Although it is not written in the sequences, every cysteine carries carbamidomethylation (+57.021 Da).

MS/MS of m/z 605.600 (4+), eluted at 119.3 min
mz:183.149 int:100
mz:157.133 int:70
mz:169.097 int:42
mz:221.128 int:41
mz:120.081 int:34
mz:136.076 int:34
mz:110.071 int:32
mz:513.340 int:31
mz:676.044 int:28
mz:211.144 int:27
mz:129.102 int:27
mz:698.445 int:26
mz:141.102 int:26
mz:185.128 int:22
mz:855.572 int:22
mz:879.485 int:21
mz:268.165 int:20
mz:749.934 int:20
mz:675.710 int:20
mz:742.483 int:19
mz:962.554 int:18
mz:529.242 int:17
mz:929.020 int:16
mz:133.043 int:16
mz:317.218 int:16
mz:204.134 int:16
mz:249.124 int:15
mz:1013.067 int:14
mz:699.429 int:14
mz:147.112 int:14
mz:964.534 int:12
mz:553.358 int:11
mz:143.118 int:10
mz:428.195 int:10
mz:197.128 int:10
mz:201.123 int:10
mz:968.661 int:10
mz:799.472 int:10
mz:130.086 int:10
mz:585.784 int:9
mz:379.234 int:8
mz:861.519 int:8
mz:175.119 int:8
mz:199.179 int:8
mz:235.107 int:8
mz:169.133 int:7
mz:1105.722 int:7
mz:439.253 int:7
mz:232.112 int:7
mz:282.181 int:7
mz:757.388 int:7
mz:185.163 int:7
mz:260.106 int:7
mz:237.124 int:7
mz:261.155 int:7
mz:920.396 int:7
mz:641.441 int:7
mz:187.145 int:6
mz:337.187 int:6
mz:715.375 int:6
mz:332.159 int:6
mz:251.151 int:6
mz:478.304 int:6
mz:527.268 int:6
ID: ALPIPAVCVTYEHLITKPVLGK 99%
PTMs: only the fixed ones
Chemical formula: C113H187N27O29S
Bond coverage: 17 of 21
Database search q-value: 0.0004
Protein's organism: Mus musculus
Specificity: one end was not made by the enzyme
Order not fixed by the main ion series: A1-L2, T10-E12, P18-V19
Marked peaks:
mz:183.149 int:100 internal-LP-CO
mz:157.133 int:70 a2+
mz:169.097 int:42 internal-PA
mz:221.128 int:41 ?
mz:120.081 int:34 ?
mz:136.076 int:34 immonium Y
mz:110.071 int:32 immonium H
mz:513.340 int:31 y5+
mz:676.044 int:28 y18+++ 13C
mz:211.144 int:27 internal-LP
mz:129.102 int:27 y1-H2O+
mz:698.445 int:26 ?
mz:141.102 int:26 internal-PA-CO
mz:185.128 int:22 b2+
mz:855.572 int:22 y8+
mz:879.485 int:21 y15++
mz:268.165 int:20 internal-PAV
mz:749.934 int:20 y13++
mz:675.710 int:20 y18+++
mz:742.483 int:19 y7+
mz:962.554 int:18 ?
mz:529.242 int:17 ?
mz:929.020 int:16 y16++
mz:133.043 int:16 immonium C(cam)
mz:317.218 int:16 y3+
mz:204.134 int:16 y2+
mz:249.124 int:15 ?
mz:1013.067 int:14 y18++
mz:699.429 int:14 ?
mz:147.112 int:14 y1+
mz:964.534 int:12 y17++
mz:553.358 int:11 y10++
mz:143.118 int:10 ?
mz:428.195 int:10 internal-PAVC
mz:197.128 int:10 internal-PV
mz:201.123 int:10 internal-VT
mz:968.661 int:10 y9+
mz:799.472 int:10 y14++
mz:130.086 int:10 y1-NH3+
mz:585.784 int:9 ?
mz:379.234 int:8 internal-PIPA
mz:861.519 int:8 ?
mz:175.119 int:8 ?
mz:199.179 int:8 ?
mz:235.107 int:8 ?
mz:169.133 int:7 internal-PV-CO
mz:1105.722 int:7 y10+
mz:439.253 int:7 ?
mz:232.112 int:7 internal-VC-CO
mz:282.181 int:7 b3+
mz:757.388 int:7 ?
mz:185.163 int:7 ?
mz:260.106 int:7 internal-VC
mz:237.124 int:7 ?
mz:261.155 int:7 ?
mz:920.396 int:7 ?
mz:641.441 int:7 y6+
mz:187.145 int:6 ?
mz:337.187 int:6 ?
mz:715.375 int:6 ?
mz:332.159 int:6 ?
mz:251.151 int:6 internal-HL
mz:478.304 int:6 internal-PIPAV
mz:527.268 int:6 internal-PAVCV

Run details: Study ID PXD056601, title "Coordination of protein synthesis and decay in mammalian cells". Sample organism: Mus musculus. Digestion of the proteins employed trypsin. MS2 spectra: HCD, acquired on Orbitrap Exploris 480.